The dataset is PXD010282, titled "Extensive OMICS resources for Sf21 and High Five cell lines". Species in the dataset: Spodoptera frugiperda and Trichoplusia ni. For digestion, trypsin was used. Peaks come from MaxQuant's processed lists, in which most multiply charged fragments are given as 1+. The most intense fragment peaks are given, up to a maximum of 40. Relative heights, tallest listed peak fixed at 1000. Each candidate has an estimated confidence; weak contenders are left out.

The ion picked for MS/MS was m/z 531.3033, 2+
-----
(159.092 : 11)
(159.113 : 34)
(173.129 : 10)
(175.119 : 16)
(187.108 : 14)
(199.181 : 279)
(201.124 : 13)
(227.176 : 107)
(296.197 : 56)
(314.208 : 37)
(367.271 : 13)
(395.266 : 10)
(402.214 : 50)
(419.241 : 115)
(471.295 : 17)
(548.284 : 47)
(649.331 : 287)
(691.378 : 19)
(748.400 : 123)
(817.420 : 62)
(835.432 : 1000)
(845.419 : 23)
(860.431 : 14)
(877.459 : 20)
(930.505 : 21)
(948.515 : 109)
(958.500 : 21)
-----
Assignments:
  175.119 y1 +R
  419.241 y3 +PF
  548.284 y4 +E
  649.331 y5 +T
  748.400 y6 +V
  835.432 y7 +S
  948.515 y8 +L
  227.176 b2 +LL
  314.208 b3 +S
  402.214 y3-17
  817.420 y7-18
  930.505 y8-18
  296.197 b3-18
  395.266 b4-18
  199.181 a2
  159.113 internal-SV-28
  173.129 internal-LS-28
  187.108 internal-SV
  201.124 internal-LS
Putative peptide: LLSVTEPFR
How sure: almost certain, 99%
Also possible: nothing close
PTMs: none | Chemical formula: C49H80N12O14 | Explained intensity: 95% | Cleavages seen: 7 of 8 | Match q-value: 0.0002 | Neutral mass: 1060.592 Da | Order not shown by the fragments: P7-F8